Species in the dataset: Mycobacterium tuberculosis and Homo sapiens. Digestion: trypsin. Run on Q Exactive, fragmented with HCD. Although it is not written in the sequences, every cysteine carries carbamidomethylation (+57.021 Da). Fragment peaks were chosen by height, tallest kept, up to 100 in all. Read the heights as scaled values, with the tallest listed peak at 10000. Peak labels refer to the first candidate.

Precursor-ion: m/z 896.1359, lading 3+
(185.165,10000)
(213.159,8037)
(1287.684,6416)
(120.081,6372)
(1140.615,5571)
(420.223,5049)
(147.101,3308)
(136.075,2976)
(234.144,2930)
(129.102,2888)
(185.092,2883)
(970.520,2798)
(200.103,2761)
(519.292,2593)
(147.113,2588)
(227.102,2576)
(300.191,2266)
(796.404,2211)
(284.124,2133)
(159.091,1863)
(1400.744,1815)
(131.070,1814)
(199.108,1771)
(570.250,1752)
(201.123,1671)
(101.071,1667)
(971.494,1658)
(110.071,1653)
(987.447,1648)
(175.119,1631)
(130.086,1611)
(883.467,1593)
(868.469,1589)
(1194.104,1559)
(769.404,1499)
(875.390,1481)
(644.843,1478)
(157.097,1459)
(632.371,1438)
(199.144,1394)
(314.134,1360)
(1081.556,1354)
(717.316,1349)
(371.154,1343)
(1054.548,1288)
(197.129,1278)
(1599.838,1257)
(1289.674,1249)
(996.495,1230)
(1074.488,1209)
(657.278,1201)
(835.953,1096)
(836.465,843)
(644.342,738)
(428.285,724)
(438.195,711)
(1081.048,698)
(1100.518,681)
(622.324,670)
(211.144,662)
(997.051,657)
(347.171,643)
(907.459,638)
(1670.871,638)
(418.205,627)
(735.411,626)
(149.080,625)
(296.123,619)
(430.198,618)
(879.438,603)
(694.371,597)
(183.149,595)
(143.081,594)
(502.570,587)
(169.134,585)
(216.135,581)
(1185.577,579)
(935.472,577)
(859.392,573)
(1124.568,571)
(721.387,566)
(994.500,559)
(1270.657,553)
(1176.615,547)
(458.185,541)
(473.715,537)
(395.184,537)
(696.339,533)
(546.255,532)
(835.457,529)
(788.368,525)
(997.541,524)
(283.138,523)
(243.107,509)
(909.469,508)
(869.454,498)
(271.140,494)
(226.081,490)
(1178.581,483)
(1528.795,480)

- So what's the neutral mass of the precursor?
  It comes to 2685.386 Da, via (m/z − 1.00728) × 3.

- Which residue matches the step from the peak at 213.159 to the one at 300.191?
  The spacing comes out at 87.032. That corresponds to serine (S), residue mass 87.032.

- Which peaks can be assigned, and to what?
  imm Q: 101.071
imm H: 110.071
imm F: 120.081
y1-H2O: 129.102
y1-NH3: 130.086
int(AA): 143.081
y1: 147.113
int(SP-CO): 157.097
imm W: 159.091
int(SP): 185.092
a2: 185.165
int(PE-CO): 199.108
int(AQ): 200.103
int(LS): 201.123
b2: 213.159
y2-H2O: 216.135
int(PE): 227.102
y2: 234.144
int(AAQ): 271.140
int(PEG): 284.124
int(SPE-H2O): 296.123
b3: 300.191
int(SPE): 314.134
int(AQF): 347.171
int(SPEG): 371.154
int(AQFA): 418.205
y3: 420.223
y4: 519.292
int(PEGSAQ): 570.250
y5: 632.371
y11 2+: 644.342
y22 3+: 796.404
y15 2+: 835.953
y7: 883.467
y8: 970.520
y20 2+: 1081.048
y20 2+ isotope: 1081.556
y10: 1140.615
y22-NH3 2+: 1185.577
y22 2+: 1194.104
b24 2+: 1270.657
y11: 1287.684
y12: 1400.744
b15-H2O: 1528.795
y14: 1599.838
y15: 1670.871

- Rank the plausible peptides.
  VLSPEGSAQFAAQIFGLSNHLVWSK, high, 99%